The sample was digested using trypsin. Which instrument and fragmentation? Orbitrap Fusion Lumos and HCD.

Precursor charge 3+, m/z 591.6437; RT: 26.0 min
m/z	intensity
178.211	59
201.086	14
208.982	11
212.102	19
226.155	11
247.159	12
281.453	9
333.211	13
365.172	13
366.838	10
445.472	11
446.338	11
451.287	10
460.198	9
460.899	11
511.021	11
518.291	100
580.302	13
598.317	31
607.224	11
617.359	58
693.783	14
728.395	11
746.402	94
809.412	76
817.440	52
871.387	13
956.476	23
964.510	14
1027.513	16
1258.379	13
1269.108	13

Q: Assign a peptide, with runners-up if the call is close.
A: KPSPTSPNFAEVGQSVK, secure

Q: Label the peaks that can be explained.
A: 201.086 int(AE); 212.102 int(PN); 226.155 b2; 333.211 y3; 518.291 y5; 580.302 b6-18; 598.317 b6; 617.359 y6; 728.395 y7-18; 746.402 y7; 809.412 b8; 817.440 y8; 956.476 b9; 964.510 y9; 1027.513 b10

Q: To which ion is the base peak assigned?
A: The peak at m/z 518.291 belongs to y5, i.e. the last 5 residues (GQSVK), charge 1+.

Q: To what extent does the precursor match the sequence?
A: The mass error is -0.7 ppm, as the calculated m/z is 591.6441.

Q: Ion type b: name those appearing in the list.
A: b2, b6, b8, b9 and b10.